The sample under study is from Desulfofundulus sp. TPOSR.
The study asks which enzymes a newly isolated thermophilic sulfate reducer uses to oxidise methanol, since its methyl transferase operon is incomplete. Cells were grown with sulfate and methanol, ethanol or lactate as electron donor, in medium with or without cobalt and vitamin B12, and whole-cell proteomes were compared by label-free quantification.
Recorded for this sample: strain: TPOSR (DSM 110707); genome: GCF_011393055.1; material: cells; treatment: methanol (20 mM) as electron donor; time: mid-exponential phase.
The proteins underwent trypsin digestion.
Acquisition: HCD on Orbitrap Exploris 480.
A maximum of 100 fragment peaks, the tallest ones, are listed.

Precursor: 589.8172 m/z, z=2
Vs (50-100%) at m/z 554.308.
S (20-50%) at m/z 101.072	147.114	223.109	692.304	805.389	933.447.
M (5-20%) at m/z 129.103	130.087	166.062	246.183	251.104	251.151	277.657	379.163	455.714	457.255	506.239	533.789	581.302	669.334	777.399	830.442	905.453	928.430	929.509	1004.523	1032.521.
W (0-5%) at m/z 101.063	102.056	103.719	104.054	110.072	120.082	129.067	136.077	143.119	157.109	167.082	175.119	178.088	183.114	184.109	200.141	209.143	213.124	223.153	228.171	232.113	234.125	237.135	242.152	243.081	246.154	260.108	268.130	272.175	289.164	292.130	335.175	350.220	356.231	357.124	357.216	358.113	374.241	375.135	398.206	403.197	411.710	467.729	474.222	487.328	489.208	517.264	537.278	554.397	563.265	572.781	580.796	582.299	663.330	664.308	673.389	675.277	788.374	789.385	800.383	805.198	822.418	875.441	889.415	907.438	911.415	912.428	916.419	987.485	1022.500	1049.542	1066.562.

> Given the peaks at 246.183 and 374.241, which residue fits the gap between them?
The gap is 128.058, which matches glutamine (Q), residue mass 128.059.

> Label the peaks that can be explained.
- y1 +K, 147.114
- y2 +V, 246.183
- y3 +Q, 374.241
- y4 +I, 487.328
- y6 +GE, 673.389
- y8 +SD, 875.441
- b4, 506.239
- b5 +G, 563.265
- b6 +E, 692.304
- b7 +I, 805.389
- b7²⁺, 403.197
- b8 +Q, 933.447
- b9 +V, 1032.521
- y1-H2O, 129.103
- y1-NH3, 130.087
- y2-H2O, 228.171
- y3-H2O, 356.231
- y3-NH3, 357.216
- y9-H2O, 1004.523
- b4-NH3, 489.208
- b6-NH3, 675.277
- b7-NH3, 788.374
- b8-NH3, 916.419
- a6, 664.308
- a8, 905.453
- parent-NH3²⁺, 581.302
- imm Q, 101.072
- imm E, 102.056
- imm F, 120.082

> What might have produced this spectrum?
RFSDGEIQVK
Probability: 99%
Next best: none

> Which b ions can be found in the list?
b4, b5, b6, b7, b8 and b9.

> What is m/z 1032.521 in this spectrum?
The annotation at m/z 1032.521 is b9, which stands for the first 9 residues (RFSDGEIQV), charge 1+.

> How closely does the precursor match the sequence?
Referenced to the computed m/z of 589.8118, the error is +9.1 ppm.

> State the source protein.
Ribose-phosphate pyrophosphokinase (prs, A0A6N7IUM0, Desulfofundulus thermobenzoicus), residues 38 to 47 (other genes whose proteins hold it: 1).